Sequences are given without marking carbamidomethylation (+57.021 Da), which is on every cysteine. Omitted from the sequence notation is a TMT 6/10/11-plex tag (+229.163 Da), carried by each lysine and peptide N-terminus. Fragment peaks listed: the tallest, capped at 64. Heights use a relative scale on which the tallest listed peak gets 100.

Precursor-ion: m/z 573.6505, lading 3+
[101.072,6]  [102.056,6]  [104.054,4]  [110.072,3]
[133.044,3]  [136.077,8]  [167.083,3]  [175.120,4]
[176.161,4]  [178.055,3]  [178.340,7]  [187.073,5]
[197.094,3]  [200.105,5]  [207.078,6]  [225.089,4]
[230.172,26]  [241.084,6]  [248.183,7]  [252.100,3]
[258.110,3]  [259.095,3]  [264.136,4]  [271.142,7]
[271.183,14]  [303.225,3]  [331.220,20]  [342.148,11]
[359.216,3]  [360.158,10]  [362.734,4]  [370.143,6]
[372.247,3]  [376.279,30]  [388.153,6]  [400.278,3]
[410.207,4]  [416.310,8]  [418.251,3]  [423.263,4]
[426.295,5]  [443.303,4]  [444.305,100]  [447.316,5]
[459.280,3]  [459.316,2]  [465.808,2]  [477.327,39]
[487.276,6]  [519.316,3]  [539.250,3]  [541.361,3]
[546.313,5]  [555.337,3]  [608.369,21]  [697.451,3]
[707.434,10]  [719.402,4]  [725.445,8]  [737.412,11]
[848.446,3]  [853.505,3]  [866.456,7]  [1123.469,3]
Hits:
#1 TLPPSQEEMTK 99%
Molecular formula: C69[13C]8H129N15[15N]2O24S | Theoretical neutral mass: 1717.9326 Da | Cleavages seen: 9 of 10 | Observed mass: 1717.930 Da | Termini: one end was not made by the enzyme | Residues whose order the peaks leave open: P4-S5
Assigned peaks: 444.305 b2, 477.327 y2, 376.279 y1, 230.172 whole tag, 608.369 y3, 331.220 b1, 737.412 y4, 707.434 b5-H2O, 725.445 b5, 416.310 a2, 866.456 y5, 241.084 internal EE-H2O, 102.056 immonium E, 101.072 immonium Q, 426.295 b2-H2O, 719.402 y4-H2O, 104.054 immonium M, 410.207 internal PPSQ, 541.361 b3, 539.250 internal PPSQE, 853.505 b6, 258.110 internal QE, 848.446 y5-H2O, 697.451 a5, 259.095 internal EE, 303.225 a1, 459.316 y2-H2O

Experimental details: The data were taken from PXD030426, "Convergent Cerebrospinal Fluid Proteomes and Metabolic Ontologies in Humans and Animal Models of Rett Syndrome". Species listed for the study: Homo sapiens and Rattus norvegicus. enzyme=trypsin. Instrument: Orbitrap Fusion Lumos (fragmentation by HCD).